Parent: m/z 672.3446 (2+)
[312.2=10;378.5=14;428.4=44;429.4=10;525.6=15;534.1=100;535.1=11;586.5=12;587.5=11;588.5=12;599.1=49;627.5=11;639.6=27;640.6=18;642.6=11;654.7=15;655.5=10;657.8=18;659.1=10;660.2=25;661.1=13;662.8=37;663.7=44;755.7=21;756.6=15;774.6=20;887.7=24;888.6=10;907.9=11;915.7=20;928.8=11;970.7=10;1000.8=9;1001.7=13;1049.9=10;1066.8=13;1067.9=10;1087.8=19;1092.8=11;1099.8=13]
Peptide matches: {"NAASLLDNSDPVK": "confident"}
PTMs: none | Elemental formula: C56H94N16O22 | Monoisotopic mass: 1342.6729 Da | Mass error: +1.3 ppm | Bonds covered: 5 of 12 | Residues whose order the peaks leave open: N1-A3, D7-D10, P11-K13
Peaks accounted for:
663.7,precursor-H2O 2+
887.7,y8
774.6,y7
1087.8,y10
1001.7,b10
642.6,y6-NH3
888.6,y8 isotope
1000.8,y9

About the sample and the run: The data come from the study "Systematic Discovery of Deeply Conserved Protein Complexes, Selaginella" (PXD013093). Species sampled: Selaginella moellendorffii. Sample conditions: run type: fraction series; material: green tissue; extract: native protein extract, size exclusion chromatography; fraction: SEC fraction 23. Protein digestion was performed with trypsin. Instrument: Orbitrap Fusion Lumos. Fragments were measured at unit resolution, so match them within 0.5 m/z.